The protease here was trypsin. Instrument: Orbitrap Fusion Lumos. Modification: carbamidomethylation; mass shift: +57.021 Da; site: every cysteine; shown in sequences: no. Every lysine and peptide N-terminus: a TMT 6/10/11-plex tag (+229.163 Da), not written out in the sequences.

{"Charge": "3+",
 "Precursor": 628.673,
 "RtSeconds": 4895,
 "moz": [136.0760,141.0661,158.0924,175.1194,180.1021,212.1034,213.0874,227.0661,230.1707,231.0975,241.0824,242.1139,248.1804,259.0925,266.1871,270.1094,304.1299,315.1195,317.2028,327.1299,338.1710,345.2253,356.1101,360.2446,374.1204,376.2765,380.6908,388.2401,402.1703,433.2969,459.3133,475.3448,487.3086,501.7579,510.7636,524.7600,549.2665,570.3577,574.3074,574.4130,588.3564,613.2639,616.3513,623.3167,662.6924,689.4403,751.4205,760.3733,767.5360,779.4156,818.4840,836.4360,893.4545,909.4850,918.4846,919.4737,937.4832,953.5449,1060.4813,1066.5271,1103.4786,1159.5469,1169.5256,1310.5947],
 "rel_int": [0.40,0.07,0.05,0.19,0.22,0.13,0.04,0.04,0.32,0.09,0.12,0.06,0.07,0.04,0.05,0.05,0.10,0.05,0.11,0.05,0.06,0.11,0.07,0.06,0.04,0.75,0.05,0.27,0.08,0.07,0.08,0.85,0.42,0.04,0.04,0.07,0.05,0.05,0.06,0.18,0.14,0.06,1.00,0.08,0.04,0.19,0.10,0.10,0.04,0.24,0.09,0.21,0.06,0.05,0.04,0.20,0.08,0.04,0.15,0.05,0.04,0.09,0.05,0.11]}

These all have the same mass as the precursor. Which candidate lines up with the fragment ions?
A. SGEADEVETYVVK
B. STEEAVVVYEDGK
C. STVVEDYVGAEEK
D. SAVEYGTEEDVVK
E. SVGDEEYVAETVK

The peptide is SAVEYGTEEDVVK (D). Ion types: b and y; matched: 6 for A, 3 for B, 2 for C, 15 for D and 3 for E.

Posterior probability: 0.99
Assigned peaks: 616.35 -> b4; 475.34 -> y2; 376.28 -> y1; 487.31 -> b3; 136.08 -> imm(Y); 230.17 -> intact tag; 388.24 -> b2; 779.42 -> b5; 836.44 -> b6; 919.47 -> b7-H2O; 689.44 -> y4; 574.41 -> y3; 588.36 -> a4; 241.08 -> internal EE-H2O; 1310.59 -> b10; 345.23 -> y4^2; 317.20 -> b1; 751.42 -> a5; 818.48 -> y5; 231.10 -> internal TE; 937.48 -> b7; 459.31 -> a3; 356.11 -> internal EED-H2O; 360.24 -> a2; 909.49 -> a7; 1066.53 -> b8; 213.09 -> internal TE-H2O; 259.09 -> internal EE; 374.12 -> internal EED